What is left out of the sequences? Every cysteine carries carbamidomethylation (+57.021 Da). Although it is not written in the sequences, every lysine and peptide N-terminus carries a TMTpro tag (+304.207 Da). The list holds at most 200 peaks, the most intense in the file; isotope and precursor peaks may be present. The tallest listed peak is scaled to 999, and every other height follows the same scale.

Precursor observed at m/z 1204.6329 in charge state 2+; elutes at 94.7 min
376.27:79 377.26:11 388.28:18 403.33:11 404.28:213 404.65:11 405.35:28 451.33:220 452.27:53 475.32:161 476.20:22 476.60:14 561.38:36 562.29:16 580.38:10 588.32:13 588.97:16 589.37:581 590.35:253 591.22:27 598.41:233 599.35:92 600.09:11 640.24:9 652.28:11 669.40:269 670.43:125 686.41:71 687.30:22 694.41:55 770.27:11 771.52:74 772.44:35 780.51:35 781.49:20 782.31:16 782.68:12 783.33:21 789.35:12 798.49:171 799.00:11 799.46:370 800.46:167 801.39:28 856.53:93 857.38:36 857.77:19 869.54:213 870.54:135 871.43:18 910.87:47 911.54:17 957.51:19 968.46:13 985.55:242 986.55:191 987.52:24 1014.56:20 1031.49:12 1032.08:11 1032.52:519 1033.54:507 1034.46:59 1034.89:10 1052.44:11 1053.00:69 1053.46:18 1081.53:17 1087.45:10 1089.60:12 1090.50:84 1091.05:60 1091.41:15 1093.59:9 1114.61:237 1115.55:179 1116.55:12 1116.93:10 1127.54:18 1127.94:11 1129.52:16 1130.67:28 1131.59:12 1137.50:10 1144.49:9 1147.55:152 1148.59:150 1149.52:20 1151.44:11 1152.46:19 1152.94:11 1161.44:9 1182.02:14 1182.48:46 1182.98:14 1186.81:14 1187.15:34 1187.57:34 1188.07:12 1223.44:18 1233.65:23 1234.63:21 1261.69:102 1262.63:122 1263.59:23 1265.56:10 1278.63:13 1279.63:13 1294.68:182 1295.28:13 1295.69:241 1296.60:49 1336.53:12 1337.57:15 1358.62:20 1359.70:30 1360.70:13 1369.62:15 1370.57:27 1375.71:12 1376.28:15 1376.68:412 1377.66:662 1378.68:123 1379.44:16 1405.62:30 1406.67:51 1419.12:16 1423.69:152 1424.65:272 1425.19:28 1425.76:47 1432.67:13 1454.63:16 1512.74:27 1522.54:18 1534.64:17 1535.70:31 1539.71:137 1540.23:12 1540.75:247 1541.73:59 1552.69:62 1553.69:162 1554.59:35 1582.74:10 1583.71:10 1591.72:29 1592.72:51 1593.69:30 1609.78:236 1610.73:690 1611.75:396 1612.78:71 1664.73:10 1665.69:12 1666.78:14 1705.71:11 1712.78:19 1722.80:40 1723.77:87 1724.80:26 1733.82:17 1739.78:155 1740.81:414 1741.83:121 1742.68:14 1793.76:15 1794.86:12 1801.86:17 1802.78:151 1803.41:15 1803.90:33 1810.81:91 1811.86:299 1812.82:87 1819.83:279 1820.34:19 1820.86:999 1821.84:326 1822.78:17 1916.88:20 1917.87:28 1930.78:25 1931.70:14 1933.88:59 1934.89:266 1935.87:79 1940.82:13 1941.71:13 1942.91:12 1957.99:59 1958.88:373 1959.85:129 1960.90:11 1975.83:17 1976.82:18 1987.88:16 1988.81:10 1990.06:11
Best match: VANPLGEEFDYAEAFK
Probability: 99%
Next best: nothing close
Mods: only the fixed ones
Chemical formula: C99[13C]14H168N20[15N]4O33
Calculated monoisotopic mass: 2407.2557 Da
Error: -1.8 ppm
Cleavages seen: 15 of 15
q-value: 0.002
Protein's organism: Streptomyces formicae
Measured neutral mass: 2407.251 Da
Annotation: a1 376.27 | b1 404.28 | y1 451.33 | y1 iso1 452.27 | b2 475.32 | b2 iso1 476.20 | a3 561.38 | b3 589.37 | b3 iso1 590.35 | y2 598.41 | y2 iso1 599.35 | y3 or b4-17 669.40 | b4 686.41 | b4 iso1 687.30 | a5 771.52 | y4-18 780.51 | y4 798.49 | b5 799.46 | b5 iso1 800.46 | b6 856.53 | b6 iso1 857.38 | y5 869.54 | y5 iso1 870.54 | b7 985.55 | b7 iso1 986.55 | y6 1032.52 | b8 1114.61 | b8 iso1 1115.55 | y7 1147.55 | a9 1233.65 | b9 1261.69 | y8 1294.68 | b10-17 1359.70 | b10-17 iso1 1360.70 | b10 1376.68 | y9-18 1405.62 | y9-17 1406.67 | y9 1423.69 | y10-17 1535.70 | b11 1539.71 | y10 1552.69 | y11-18 1591.72 | y11 1609.78 | b12 1610.73 | b12 iso1 1611.75 | b13 1739.78 | y13-17 1802.78 | b14 1810.81 | y13 1819.83 | y14 1933.88 | b15 1957.99

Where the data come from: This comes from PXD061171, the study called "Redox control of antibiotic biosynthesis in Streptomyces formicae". This one is from Streptomyces formicae. Recorded for this sample: material: whole-cell biomass; medium: SFM agar; time: 5 days growth. The protease here was trypsin. Data were collected with CID fragmentation on Orbitrap Eclipse. Fragment tolerance: 0.5 m/z.